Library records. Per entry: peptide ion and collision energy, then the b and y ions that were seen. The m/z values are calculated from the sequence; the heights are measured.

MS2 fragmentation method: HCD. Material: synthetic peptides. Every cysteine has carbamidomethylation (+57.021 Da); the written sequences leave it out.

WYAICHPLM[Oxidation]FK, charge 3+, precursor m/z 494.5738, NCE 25
    147.11(2) [y1]
    294.18(4) [y2]
    326.18(11) [y5++]
    350.15(7) [b2]
    394.71(3) [y6++]
    421.19(2) [b3]
    441.22(3) [y3]
    474.73(15) [y7++]
    531.27(20) [y8++]
    534.27(1) [b4]
    554.30(2) [y4]
    566.79(100) [y9++]
    648.32(86) [y10++]
    651.35(28) [y5]
    668.30(5) [b10++]
    788.41(8) [y6]
    948.44(7) [y7]
    1061.53(2) [y8]

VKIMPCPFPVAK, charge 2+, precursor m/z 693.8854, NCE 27
    147.11(5) [y1]
    218.15(7) [y2]
    228.17(31) [b2]
    341.25(20) [b3]
    414.27(12) [y4]
    458.24(7) [y8++]
    472.30(22) [b4]
    523.76(4) [y9++]
    535.78(1) [b9++]
    644.35(17) [y11++]
    658.39(13) [y6]
    729.38(2) [b6]
    818.42(4) [y7]
    915.48(100) [y8]
    973.50(5) [b8]
    1046.52(40) [y9]
    1159.60(42) [y10]
    1169.62(5) [b10]
    1240.66(3) [b11]

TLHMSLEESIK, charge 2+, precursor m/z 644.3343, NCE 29
    147.11(15) [y1]
    215.14(4) [b2]
    260.20(3) [y2]
    347.23(6) [y3]
    352.20(29) [b3]
    476.27(5) [y4]
    483.24(4) [b4]
    537.27(100) [y9++]
    570.27(3) [b5]
    571.28(2) [b10++]
    593.81(5) [y10++]
    605.31(6) [y5]
    718.40(3) [y6]
    805.43(26) [y7]
    812.40(3) [b7]
    936.47(33) [y8]
    941.44(4) [b8]
    1028.47(3) [b9]
    1073.53(11) [y9]

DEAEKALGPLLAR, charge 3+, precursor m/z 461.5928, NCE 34
    175.12(31) [y1]
    180.12(1) [y3++]
    245.08(79) [b2]
    246.16(35) [y2]
    285.19(68) [y5++]
    313.70(11) [y6++]
    316.11(14) [b3]
    359.24(100) [y3]
    370.24(14) [y7++]
    445.16(9) [b4]
    469.81(39) [y9++]
    472.32(69) [y4]
    534.33(6) [y10++]
    569.38(51) [y5]
    569.85(23) [y11++]
    573.25(4) [b5]
    626.40(83) [y6]
    634.37(1) [y12++]
    644.29(16) [b6]
    739.48(39) [y7]
    757.37(3) [b7]
    810.52(38) [y8]
    814.39(11) [b8]
    938.61(5) [y9]

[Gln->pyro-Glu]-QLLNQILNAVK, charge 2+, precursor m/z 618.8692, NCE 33
    147.11(51) [y1]
    225.12(14) [b2]
    246.18(25) [y2]
    317.22(23) [y3]
    338.21(26) [b3]
    431.26(55) [y4]
    452.25(27) [b4]
    544.35(100) [y5]
    580.31(45) [b5]
    657.43(78) [y6]
    785.49(33) [y7]
    899.53(27) [y8]

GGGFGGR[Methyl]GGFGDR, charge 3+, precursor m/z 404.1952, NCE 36
    115.05(17) [b2]
    172.07(4) [b3]
    175.12(29) [y1]
    319.14(1) [b4]
    347.17(4) [y3]
    389.70(1) [y7++]
    418.21(8) [y8++]
    446.72(100) [y9++]
    494.24(3) [y4]
    520.26(13) [y10++]
    548.77(11) [y11++]
    551.26(5) [y5]
    577.28(1) [y12++]
    603.30(3) [b7]
    608.28(22) [y6]

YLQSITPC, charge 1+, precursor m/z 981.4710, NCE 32
    179.05(15) [y1]
    276.10(100) [y2]
    277.15(24) [b2]
    377.15(47) [y3]
    405.21(27) [b3]
    492.25(22) [b4]
    706.38(8) [b6]